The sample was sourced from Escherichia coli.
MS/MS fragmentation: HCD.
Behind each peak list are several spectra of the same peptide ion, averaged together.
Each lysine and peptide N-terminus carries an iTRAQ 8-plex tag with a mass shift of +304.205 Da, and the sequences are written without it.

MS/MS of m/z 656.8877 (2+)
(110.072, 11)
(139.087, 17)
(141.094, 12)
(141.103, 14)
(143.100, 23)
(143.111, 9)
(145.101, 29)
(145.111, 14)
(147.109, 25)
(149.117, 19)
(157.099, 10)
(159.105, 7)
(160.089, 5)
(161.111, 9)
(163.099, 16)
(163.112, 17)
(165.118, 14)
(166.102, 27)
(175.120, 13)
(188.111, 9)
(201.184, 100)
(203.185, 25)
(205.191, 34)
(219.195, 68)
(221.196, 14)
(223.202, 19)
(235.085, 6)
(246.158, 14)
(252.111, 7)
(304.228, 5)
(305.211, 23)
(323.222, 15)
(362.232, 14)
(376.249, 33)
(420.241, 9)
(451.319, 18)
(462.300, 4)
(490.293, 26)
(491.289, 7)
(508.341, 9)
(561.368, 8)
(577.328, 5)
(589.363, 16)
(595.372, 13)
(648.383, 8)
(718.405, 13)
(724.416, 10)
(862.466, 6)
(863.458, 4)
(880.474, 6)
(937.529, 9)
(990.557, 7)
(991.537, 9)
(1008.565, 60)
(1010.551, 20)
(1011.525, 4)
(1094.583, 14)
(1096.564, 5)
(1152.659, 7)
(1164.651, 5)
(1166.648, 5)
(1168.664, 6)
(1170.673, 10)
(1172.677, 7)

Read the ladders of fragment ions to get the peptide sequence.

The neutral mass calculated from the precursor m/z 656.8877 and charge 2+ is 1311.761 Da.

y ladder as read from the C-terminus, with water plus a proton (19.018) as the base:
y1 451.319: +432.301 = K(+304.21)
y2 508.341: +57.022 = G
y3 595.372: +87.031 = S
y4 724.416: +129.044 = E
y6 937.529: +213.113 = a gap (could be G + R, or N + V, in either order)
How far from the last y ion to MH+? 375.24 = A with the terminal +304.21

Take a proton (1.007) as the start and read the b series from the N-terminus:
b1 376.249: +375.242 = A with the terminal +304.21
b2 490.293: +114.044 = N
b3 589.363: +99.070 = V
b4 718.405: +129.042 = E
b6 862.466: +144.061 = a gap (could be G + S, in either order)
Last b ion to whole peptide (MH+, less water): 432.29 = K(+304.21)

Sequence matched: ANVESGK (theoretical mass 1311.761 Da).

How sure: 0.99
Ions assigned:
intact tag: 305.211
b1+: 376.249
y1+: 451.319
a2+: 462.300
b2+: 490.293
b2+ isotope: 491.289
y2+: 508.341
a3+: 561.368
b3+: 589.363
y3+: 595.372
prec-NH3++: 648.383
b4+: 718.405
y4+: 724.416
b6+: 862.466
b6+ isotope: 863.458
y6+: 937.529